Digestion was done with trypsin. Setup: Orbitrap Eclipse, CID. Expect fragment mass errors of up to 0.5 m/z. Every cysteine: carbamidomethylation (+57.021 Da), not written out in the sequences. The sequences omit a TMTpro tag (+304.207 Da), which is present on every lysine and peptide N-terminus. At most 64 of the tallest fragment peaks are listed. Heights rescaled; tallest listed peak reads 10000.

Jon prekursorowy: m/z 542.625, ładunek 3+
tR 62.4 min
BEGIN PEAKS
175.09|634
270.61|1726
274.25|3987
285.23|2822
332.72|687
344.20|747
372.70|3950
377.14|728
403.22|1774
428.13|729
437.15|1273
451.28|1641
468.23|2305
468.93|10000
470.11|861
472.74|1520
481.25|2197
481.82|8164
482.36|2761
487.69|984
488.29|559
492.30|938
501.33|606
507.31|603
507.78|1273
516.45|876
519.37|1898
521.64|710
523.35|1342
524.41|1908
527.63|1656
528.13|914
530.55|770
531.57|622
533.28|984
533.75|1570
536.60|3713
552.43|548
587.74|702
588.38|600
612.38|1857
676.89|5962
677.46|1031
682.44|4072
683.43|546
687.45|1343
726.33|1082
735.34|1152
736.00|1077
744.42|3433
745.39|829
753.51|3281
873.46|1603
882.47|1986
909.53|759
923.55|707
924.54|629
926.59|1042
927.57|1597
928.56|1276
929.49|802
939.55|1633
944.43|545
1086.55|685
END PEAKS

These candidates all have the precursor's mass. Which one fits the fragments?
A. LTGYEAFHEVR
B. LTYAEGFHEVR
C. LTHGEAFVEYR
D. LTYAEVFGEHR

B. Matched ions (b and y): 12 for A, 21 for B, 4 for C and 12 for D.

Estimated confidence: confident
Explained peaks: y1 175.09, y2 274.25, y5^2 344.20, y6^2 372.70, y3 403.22, y7^2 437.15, y8^2 472.74, b2-H2O 501.33, b2 519.37, y4-NH3 523.35, precursor-H2O^3 536.60, b8^2 612.38, b9^2 676.89, b3 682.44, b3 13C 683.43, y5 687.45, y6 744.42, y6 13C 745.39, b4 753.51, y7 873.46, b5 882.47, b6 939.55, y8 944.43, b7 1086.55